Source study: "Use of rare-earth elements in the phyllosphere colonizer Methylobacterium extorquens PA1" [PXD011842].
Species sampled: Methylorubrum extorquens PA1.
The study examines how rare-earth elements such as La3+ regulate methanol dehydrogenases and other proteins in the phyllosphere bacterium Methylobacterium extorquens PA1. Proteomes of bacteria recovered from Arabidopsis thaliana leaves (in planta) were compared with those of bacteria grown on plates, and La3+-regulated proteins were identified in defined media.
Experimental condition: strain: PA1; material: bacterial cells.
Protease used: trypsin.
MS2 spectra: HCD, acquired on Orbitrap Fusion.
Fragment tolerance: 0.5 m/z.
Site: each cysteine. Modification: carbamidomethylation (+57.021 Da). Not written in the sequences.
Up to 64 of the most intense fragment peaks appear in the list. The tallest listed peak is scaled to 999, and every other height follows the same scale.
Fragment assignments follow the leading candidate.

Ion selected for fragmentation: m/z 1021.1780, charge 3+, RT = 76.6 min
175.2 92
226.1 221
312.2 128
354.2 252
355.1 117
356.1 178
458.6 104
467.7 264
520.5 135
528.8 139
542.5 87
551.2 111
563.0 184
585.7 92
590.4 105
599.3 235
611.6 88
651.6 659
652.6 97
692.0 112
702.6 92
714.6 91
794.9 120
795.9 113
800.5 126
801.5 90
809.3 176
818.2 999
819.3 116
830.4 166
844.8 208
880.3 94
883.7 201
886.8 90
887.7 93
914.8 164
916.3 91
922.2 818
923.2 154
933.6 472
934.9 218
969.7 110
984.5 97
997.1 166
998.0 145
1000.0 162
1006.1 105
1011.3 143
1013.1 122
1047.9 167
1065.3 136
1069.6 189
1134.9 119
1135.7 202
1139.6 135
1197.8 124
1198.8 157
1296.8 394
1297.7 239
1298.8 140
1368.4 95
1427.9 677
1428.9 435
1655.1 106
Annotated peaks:
y1 +R: 175.2
y5: 651.6
y8 +PAN: 933.6
y9 +N: 1047.9
y10 +S: 1134.9
y14^2: 818.2
y15^2 +M: 883.7
y18^2 +GAV: 997.1
b9: 1069.6
b11 +GA: 1197.8
b12 +V: 1296.8
b13 +M: 1427.9
b13^2: 714.6
b19^2: 1065.3
y2 or b3-H2O: 312.2
y5 M+1: 652.6
b12 M+1: 1297.7
b13 M+1: 1428.9
ID: AEELLREIDGAVMPQQFSNPANPEIHR
Confidence in the match: high
Molecular formula: C132H209N39O43S
Monoisotopic mass: 3060.5087 Da
Cleavages seen: 9 of 26
Residues the ladder does not order: A1-D9, G10-A11, P14-F17, P20-N22, P23-H26